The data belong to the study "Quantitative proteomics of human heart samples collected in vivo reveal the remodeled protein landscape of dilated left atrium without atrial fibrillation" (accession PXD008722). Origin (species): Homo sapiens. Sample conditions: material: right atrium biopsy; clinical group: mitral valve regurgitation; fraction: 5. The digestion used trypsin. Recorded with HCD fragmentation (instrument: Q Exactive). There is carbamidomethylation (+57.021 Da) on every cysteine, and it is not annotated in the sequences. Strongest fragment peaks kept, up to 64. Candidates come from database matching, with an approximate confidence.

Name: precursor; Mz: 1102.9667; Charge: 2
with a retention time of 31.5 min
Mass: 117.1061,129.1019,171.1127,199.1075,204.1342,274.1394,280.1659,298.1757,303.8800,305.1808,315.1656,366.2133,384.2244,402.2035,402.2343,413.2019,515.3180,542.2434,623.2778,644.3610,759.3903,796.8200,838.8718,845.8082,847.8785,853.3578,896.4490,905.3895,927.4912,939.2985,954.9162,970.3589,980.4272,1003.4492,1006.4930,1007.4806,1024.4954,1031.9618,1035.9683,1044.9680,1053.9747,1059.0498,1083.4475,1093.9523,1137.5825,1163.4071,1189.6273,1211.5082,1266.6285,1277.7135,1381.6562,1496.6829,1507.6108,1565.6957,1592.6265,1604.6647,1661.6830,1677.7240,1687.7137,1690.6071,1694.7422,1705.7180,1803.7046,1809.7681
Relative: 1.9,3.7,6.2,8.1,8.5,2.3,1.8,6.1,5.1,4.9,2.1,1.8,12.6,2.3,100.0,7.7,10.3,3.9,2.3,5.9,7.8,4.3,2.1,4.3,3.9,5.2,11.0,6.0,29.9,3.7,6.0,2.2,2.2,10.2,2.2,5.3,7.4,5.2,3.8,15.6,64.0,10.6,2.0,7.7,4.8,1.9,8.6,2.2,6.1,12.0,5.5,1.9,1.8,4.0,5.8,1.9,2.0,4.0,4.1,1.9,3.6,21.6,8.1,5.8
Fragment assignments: 204.1342 (y2) | 305.1808 (y3) | 402.2343 (y4) | 515.3180 (y5) | 644.3610 (y6) | 759.3903 (y7) | 896.4490 (y8) | 1024.4954 (y9) | 1137.5825 (y10) | 1266.6285 (y11) | 1381.6562 (y12) | 1496.6829 (y13) | 199.1075 (b2) | 298.1757 (b3) | 413.2019 (b4) | 542.2434 (b5) | 939.2985 (b8) | 1690.6071 (b14) | 845.8082 (b14 2+) | 1803.7046 (b15) | 129.1019 (y1-H2O) | 384.2244 (y4-H2O) | 1006.4930 (y9-H2O) | 1007.4806 (y9-NH3) | 1565.6957 (y14-H3PO4) | 1694.7422 (y15-H3PO4) | 847.8785 (y15-H3PO4 2+) | 1809.7681 (y16-H3PO4) | 905.3895 (y16-H3PO4 2+) | 954.9162 (y17-H3PO4 2+) | 1003.4492 (y18-H3PO4 2+) | 280.1659 (b3-H2O) | 970.3589 (b9-H3PO4) | 1083.4475 (b10-H3PO4) | 1163.4071 (b10-H2O) | 1211.5082 (b11-H3PO4) | 1592.6265 (b14-H3PO4) | 796.8200 (b14-H3PO4 2+) | 1705.7180 (b15-H3PO4) | 853.3578 (b15-H3PO4 2+) | 171.1127 (a2) | 1053.9747 (parent-H3PO4 2+) | 1093.9523 (parent-H2O 2+)
Sequence: TPVDES[Phospho]DDEIQHDEIPTGK - very strong, 99%
Mods: phosphorylation on S6 | Share of listed intensity explained: 77% | Cleavages seen: 16 of 18 | Species: Homo sapiens | Observed mass: 2203.919 Da | Order taken from the database: T1-P2, G18-K19